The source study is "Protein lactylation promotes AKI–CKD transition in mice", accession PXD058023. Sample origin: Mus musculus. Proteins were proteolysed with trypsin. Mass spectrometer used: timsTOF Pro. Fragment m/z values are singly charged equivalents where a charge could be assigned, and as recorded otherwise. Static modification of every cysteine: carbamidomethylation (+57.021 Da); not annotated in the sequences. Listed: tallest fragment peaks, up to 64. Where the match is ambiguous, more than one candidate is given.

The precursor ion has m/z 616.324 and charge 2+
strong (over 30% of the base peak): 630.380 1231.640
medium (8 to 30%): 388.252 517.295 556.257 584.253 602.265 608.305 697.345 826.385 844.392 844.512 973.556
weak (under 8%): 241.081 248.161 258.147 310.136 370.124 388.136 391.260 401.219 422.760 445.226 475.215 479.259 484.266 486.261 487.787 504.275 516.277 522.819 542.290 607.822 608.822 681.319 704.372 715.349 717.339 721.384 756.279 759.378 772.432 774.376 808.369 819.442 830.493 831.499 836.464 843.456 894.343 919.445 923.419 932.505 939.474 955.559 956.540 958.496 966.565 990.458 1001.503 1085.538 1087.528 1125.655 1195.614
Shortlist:
- EEEK[hydroxyisobutyryl]LELQK (0.90)
Mods: hydroxyisobutyrylation on K4
Calculated mass: 1230.6343 Da
Explained intensity: 69%
Bond coverage: 6 of 8
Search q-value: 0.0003
From protein: U5 small nuclear ribonucleoprotein 200 kDa helicase (Snrnp200, Q6P4T2)
Protein's organism: Mus musculus
Peak annotations: prec (1231.64); y5 (630.38); b4-H2O (584.25); y4 (517.30); y7 (973.56); y6 (844.51); y3 (388.25); b5-H2O (697.35); b4 (602.27); b6 (844.39); b6-H2O (826.39); b3 (388.14); b8 (1085.54); y2-NH3 (258.15); b5 (715.35); b3-H2O (370.12); b7-H2O (939.47); b2-H2O (241.08); y6++ (422.76)